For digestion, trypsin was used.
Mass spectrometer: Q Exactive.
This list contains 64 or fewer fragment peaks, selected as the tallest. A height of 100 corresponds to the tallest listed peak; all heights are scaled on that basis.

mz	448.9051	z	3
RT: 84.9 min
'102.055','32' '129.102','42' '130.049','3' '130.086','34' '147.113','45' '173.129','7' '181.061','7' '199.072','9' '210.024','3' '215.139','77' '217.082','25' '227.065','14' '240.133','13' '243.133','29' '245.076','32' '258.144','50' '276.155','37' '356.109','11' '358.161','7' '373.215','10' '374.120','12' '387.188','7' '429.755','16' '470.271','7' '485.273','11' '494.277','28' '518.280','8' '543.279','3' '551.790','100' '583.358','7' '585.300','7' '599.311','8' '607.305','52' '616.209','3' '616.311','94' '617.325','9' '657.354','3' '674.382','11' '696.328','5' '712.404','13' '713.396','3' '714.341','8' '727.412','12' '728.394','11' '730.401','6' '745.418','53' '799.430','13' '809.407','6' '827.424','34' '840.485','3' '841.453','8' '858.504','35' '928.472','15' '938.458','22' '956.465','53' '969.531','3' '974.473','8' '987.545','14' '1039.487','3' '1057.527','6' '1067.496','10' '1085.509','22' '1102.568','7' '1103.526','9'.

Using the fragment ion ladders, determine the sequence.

The precursor ion at m/z 448.9051 carries charge 3+, so its neutral mass is 1343.693 Da.

y ladder from the C-terminus, baseline water + proton = 19.018:
y1 147.113: +128.095 = K
y2 276.155: +129.042 = E
y4 518.280: +242.125 = a gap (could be E + L/I, or K + N, in either order)
y5 674.382: +156.102 = R
y6 745.418: +71.036 = A
y7 858.504: +113.086 = L/I
y8 987.545: +129.041 = E
y9 1102.568: +115.023 = D
The gap from the last y ion to the whole peptide (MH+) is 242.13, which corresponds to a gap (could be E + L/I, or K + N, in either order)

b series, N-terminal residue first, counted from a proton (1.007):
b2 243.133: +242.126 = a gap (could be E + L/I, or K + N, in either order)
b3 358.161: +115.028 = D
b 827.424: +469.263 = a gap (residues unknown)

Sequence with mass gaps: [gap 242.126]DELAR[gap 242.125]EK. L = Leu or Ile.

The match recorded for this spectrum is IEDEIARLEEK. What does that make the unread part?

242.126: IE, 242.127 by calculation
242.125: LE, 242.127 by calculation
The peptide's calculated mass is 1343.693 Da.

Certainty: 99%
Peaks accounted for:
147.113 → y(1) +K
276.155 → y(2) +E
518.280 → y(4) +LE
674.382 → y(5) +R
745.418 → y(6) +A
373.215 → y(6)^2+
858.504 → y(7) +I
429.755 → y(7)^2+
987.545 → y(8) +E
494.277 → y(8)^2+
1102.568 → y(9) +D
551.790 → y(9)^2+
616.311 → y(10)^2+ +E
243.133 → b(2) +IE
358.161 → b(3) +D
827.424 → b(7)
129.102 → y(1)-18
130.086 → y(1)-17
258.144 → y(2)-18
387.188 → y(3)-18
657.354 → y(5)-17
727.412 → y(6)-18
728.394 → y(6)-17
840.485 → y(7)-18
969.531 → y(8)-18
485.273 → y(8)-18^2+
543.279 → y(9)-17^2+
607.305 → y(10)-18^2+
809.407 → b(7)-18
215.139 → a(2)
799.430 → a(7)
217.082 → int ED-28
227.065 → int ED-18
245.076 → int ED
356.109 → int EDE-18
374.120 → int EDE
470.271 → int EIAR
102.055 → immonium E